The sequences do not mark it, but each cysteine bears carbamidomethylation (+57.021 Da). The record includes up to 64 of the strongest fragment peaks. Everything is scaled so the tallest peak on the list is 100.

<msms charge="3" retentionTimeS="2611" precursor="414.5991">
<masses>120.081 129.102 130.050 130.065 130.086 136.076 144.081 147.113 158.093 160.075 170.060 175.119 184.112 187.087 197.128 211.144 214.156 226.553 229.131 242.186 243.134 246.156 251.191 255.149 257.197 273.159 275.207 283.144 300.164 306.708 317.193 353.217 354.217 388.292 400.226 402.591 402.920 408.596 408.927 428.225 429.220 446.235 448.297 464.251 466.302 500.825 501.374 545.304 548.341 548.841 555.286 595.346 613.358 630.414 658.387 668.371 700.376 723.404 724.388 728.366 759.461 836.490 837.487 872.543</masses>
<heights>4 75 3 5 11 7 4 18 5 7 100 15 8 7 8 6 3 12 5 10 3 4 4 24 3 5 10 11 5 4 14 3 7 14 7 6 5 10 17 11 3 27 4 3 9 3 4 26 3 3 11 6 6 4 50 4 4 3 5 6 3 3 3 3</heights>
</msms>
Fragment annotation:
y1 147.113
y2 275.207
y3 388.292
y4 501.374
y4 2+ 251.191
y5 630.414
y6 759.461
y7 872.543
y8 2+ 500.825
b9 2+ 548.341
y1-H2O 129.102
y1-NH3 130.086
y2-H2O 257.197
y5-H2O 2+ 306.708
b3-NH3 353.217
b4-NH3 466.302
b5-NH3 595.346
b6-H2O 723.404
b6-NH3 724.388
b7-H2O 836.490
a2 214.156
parent-H2O 3+ 408.596
parent-NH3 3+ 408.927
b9 2+ iso1 548.841
b7-H2O iso1 837.487
Best hit: QIKLEEILKK (0.99)
Molecular formula: C57H104N14O16
Mass error: -0.0 ppm
Intensity explained: 33%
Taxon: Fervidobacterium pennivorans
Order not shown by the fragments: Q1-I2

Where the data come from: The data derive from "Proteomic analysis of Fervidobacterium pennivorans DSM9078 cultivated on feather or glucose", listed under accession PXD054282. The biological material was derived from Fervidobacterium pennivorans DSM 9078. The sample: strain: DSM 9078; genome: CP003260. Digestion enzyme: trypsin. Spectra were acquired on Orbitrap Exploris 480.